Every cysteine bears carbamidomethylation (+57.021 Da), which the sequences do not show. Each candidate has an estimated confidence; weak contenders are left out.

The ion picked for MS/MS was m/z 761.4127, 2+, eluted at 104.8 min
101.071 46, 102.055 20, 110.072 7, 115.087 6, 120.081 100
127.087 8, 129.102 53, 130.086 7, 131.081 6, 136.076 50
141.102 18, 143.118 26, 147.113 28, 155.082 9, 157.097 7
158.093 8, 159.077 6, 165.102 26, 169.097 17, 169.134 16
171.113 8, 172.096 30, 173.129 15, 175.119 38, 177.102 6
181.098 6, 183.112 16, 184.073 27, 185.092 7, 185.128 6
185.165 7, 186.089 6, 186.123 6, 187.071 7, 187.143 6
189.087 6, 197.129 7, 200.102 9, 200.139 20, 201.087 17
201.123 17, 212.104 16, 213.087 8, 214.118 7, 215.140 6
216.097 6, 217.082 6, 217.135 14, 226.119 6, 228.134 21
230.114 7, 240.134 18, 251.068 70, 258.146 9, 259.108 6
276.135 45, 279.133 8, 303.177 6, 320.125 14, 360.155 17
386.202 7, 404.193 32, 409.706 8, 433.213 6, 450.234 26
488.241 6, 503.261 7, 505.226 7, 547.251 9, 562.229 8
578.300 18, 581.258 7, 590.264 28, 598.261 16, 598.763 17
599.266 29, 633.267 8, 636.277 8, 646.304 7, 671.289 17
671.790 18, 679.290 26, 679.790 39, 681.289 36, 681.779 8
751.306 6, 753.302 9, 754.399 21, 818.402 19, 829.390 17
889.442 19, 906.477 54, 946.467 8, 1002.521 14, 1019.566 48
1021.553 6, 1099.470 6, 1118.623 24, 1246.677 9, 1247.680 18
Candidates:
- FQQVISQLFQQR	99%
Modifications: none
Cleavages seen: 7 of 11
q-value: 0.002
From protein: ATP-dependent Clp protease proteolytic subunit (D9Q98_010021, A0A9D4TFV6)
Position in protein: 75-86
Precursor neutral mass: 1520.811 Da
Residues the ladder does not order: F1-Q2, S6-L8, F9-Q10
Peak annotations: 120.081 imm(F), 906.477 y7, 1019.566 y8, 101.071 imm(Q), 276.135 b2, 175.119 y1, 404.193 b3, 1118.623 y9, 889.442 y7-NH3, 578.300 y4, 1002.521 y8-NH3, 1246.677 y10, 158.093 y1-NH3, 503.261 b4, 303.177 y2, 259.108 b2-NH3

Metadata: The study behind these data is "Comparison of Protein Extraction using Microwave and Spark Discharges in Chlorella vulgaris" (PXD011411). Biological source: Chlorella vulgaris. Pellets bead-homogenised in TRIS/NaCl/TCEP buffer with CHAPS rinse; acetone precipitation, TCEP reduction, iodoacetamide alkylation, trypsin digestion, C18 stage-tip desalting; nano-LC reversed-phase C18 245 min gradient on Q Exactive, DDA Top10 HCD, label-free. Sample details: material: whole cells; treatment: spark discharge; extract: pellet; time: directly processed. Enzyme used for proteolysis: trypsin. The peptide ions were fragmented by HCD; the mass spectrometer was Q Exactive.